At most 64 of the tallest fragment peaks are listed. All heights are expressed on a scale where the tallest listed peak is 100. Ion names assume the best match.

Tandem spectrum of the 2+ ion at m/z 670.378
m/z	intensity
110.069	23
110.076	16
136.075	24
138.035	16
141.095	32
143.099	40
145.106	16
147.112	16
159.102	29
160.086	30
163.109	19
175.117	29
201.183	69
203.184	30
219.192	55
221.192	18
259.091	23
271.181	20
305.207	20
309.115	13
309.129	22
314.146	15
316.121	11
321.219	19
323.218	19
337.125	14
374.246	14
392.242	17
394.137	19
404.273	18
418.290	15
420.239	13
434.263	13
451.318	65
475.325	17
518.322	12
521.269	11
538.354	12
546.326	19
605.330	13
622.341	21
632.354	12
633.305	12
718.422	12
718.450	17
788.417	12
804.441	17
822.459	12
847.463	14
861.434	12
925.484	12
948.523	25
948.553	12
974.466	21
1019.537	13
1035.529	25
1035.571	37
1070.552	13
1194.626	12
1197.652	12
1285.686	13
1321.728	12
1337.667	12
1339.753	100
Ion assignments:
y1	175.117
y4	518.322
y6	718.422
y7	847.463
y8	948.523
b1	392.242
b3	622.341
b5	822.459
y2-NH3	271.181
b5-H2O	804.441
precursor	1339.753
Ranking:
#1 (itraq8)-STEISMVIR: probable, 90%
Modified residues: an iTRAQ 8-plex tag on the N-terminus | Calculated monoisotopic mass: 1338.7484 Da | Share of listed intensity explained: 21% | Residues the ladder does not order: I4-S5, M6-I8

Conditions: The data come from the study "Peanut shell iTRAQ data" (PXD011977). Organism: Arachis hypogaea. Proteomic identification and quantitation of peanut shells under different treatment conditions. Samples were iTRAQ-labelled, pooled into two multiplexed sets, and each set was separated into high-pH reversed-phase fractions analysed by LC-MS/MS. Sample details: run type: fraction series; material: shell; extract: high-pH reversed-phase peptide fraction; itraq channels: mixed treatment conditions. Digestion: trypsin. For these measurements the instrument was TripleTOF 5600.